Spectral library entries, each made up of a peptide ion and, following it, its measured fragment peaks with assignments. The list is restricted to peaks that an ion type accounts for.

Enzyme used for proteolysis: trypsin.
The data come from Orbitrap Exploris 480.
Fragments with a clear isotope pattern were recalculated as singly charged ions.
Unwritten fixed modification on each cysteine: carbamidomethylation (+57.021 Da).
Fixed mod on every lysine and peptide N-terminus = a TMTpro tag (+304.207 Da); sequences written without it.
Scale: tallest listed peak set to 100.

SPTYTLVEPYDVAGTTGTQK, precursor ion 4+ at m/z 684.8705
136.075,100 = Imm-Y
229.117,7 = internal VE
233.128,15 = internal PY-CO
261.122,9 = internal PY
281.678,6 = y2-NH3++
305.214,17 = intact tag
376.149,21 = internal PYD
392.245,21 = b1
451.319,83 = y1
475.220,7 = internal PYDV
572.334,11 = b3-H2O
579.375,17 = y2
590.345,24 = b3
680.429,6 = y3
737.445,17 = y4
753.410,34 = b4
836.445,88 = b5-H2O
838.492,11 = y5
854.456,40 = b5
967.539,11 = b6
996.562,10 = y7
1067.603,14 = y8
Certainty: 0.99

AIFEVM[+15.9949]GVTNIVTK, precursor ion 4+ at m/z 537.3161
120.081,26 = Imm-F
304.132,15 = internal VM[+15.9949]G
376.250,16 = b1
451.320,26 = y1
489.335,43 = b2
552.367,100 = y2
636.401,11 = b3
765.449,42 = b4
864.513,32 = b5
Certainty: 0.99

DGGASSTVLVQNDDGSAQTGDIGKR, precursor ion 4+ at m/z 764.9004
175.118,9 = y1
389.267,16 = y4++
392.246,6 = a1
420.242,6 = b1
475.291,7 = y6++
605.319,47 = b4
625.364,11 = y9++
692.353,17 = b5
761.371,19 = b6-H2O
777.521,14 = y4
779.384,15 = b6
862.420,100 = b7-H2O
880.429,22 = b7
961.486,56 = b8-H2O
979.499,21 = b8
980.500,23 = b8 M+1
982.996,10 = y16++
1050.619,6 = y7
1092.580,22 = b9
1623.816,37 = y13
1848.894,76 = y15-NH3
1865.917,60 = y15
Certainty: 0.99

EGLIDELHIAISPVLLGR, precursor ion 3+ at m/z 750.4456
110.071,100 = Imm-H
175.119,8 = y1
223.155,11 = internal LH-CO
229.118,5 = internal ID
232.140,3 = y2
251.149,8 = internal LH
305.214,3 = intact tag
458.307,3 = y4
604.362,16 = b3
654.429,5 = y6
717.446,8 = b4
741.460,22 = y7
832.473,26 = b5
854.542,20 = y8
925.581,35 = y9
961.514,52 = b6
1038.664,49 = y10
1074.596,64 = b7
1175.723,15 = y11
1183.662,11 = a8
1211.656,25 = b8
Certainty: 0.99

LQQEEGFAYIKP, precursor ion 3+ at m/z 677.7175
116.070,11 = y1
120.080,100 = Imm-F
136.075,62 = Imm-Y
205.097,3 = internal GF
207.112,10 = internal AY-CO
219.112,3 = internal FA
235.107,6 = internal AY
258.108,6 = internal QE
305.214,53 = intact tag
316.113,5 = internal EEG
418.297,28 = b1
546.356,37 = b2
546.391,18 = internal IK
548.371,25 = y2
661.456,4 = y3
674.414,41 = b3
709.456,10 = internal YIK
780.492,9 = internal AYIK
803.455,22 = b4
932.500,18 = b5
989.519,80 = b6
1136.582,6 = b7
1207.623,11 = b8
Certainty: 0.99

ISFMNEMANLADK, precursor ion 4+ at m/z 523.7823
120.080,90 = Imm-F
305.214,20 = intact tag
418.297,62 = b1
451.319,59 = y1
487.319,7 = b2-H2O
505.329,51 = b2
566.345,100 = y2
634.388,18 = b3-H2O
637.383,39 = y3
652.398,88 = b3
783.437,36 = b4
1026.521,19 = b6
Certainty: 0.99